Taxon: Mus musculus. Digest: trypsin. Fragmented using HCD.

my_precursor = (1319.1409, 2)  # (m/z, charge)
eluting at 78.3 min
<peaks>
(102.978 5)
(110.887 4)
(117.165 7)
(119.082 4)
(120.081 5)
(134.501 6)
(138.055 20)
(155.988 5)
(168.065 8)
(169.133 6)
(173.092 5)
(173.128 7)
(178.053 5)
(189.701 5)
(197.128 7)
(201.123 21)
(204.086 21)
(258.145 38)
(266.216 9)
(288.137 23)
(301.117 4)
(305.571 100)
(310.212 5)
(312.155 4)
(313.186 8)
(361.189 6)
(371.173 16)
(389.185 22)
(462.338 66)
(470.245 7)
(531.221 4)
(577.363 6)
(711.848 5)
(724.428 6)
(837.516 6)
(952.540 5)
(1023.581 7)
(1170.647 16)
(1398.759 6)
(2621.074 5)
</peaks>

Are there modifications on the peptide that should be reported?
Yes, it carries a heavy SILAC label on K24.

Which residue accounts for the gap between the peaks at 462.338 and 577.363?
The observed gap, 115.025, agrees with the residue mass of aspartate (D), 115.027.

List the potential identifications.
TVGMVAGDEESYEVFADLFDPVIK[+6.0201] - 0.99

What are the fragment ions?
y_2 266.216, y_4 462.338, y_5 577.363, y_6 724.428, y_7 837.516, y_8 952.540, y_9 1023.581, y_10 1170.647, y_12 1398.759, b_2 201.123, b_3 258.145, b_4 389.185, b_4-H2O 371.173, b_5-H2O 470.245, a_2 173.128, a_4 361.189, internal PV-CO 169.133, internal PV 197.128, internal VGM 288.137, internal PVI 310.212, internal DPV 312.155, immonium F 120.081

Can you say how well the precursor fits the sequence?
Calculation gives m/z 1319.1404, hence an error of +0.4 ppm.

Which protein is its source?
Creatine kinase S-type, mitochondrial (Ckmt2, Q6P8J7), residues 105 to 128.

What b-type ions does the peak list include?
b2, b3 and b4.